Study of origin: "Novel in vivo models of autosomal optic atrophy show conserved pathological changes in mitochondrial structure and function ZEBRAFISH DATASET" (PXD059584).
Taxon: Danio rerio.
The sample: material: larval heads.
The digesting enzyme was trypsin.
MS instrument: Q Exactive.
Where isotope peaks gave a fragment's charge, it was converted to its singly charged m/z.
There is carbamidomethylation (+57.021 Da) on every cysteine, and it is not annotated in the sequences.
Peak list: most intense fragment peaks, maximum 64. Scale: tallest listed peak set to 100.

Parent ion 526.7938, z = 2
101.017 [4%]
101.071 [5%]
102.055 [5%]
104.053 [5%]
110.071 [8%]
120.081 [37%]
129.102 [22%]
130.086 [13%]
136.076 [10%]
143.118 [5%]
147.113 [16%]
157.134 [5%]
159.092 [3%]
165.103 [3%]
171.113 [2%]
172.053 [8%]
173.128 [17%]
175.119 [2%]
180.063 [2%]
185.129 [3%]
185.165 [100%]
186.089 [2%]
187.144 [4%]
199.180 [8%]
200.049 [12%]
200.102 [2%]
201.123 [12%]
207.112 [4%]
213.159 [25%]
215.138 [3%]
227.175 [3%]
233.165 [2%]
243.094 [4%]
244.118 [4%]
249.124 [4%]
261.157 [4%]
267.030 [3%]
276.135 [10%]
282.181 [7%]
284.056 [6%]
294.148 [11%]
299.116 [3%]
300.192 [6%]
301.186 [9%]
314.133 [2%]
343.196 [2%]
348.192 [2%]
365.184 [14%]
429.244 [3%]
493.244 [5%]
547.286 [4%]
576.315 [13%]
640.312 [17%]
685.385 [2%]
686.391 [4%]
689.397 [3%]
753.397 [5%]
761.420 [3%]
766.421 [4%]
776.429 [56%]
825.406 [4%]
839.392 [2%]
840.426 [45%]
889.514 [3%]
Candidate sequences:
- VISLFQAM(ox)K [99%]
Cleavages seen: 7 of 8 | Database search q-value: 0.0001 | Observed mass: 1051.573 Da
Annotation: 185.165 [a2] | 776.429 [y7-64] | 840.426 [y7] | 120.081 [F immonium] | 213.159 [b2] | 129.102 [y1-18] | 640.312 [y5] | 173.128 [int. IS-28] | 147.113 [y1] | 365.184 [y3] | 130.086 [y1-17] | 576.315 [y5-64] | 201.123 [int. IS] | 294.148 [y2] | 276.135 [int. FQ] | 301.186 [y3-64] | 282.181 [b3-18] | 300.192 [b3] | 104.053 [M immonium] | 101.071 [Q immonium] | 493.244 [y4] | 753.397 [y6] | 261.157 [int. LF] | 689.397 [y6-64] | 889.514 [y8-64] | 429.244 [y4-64] | 348.192 [int. SLF] | 233.165 [int. LF-28] | 200.102 [int. QA]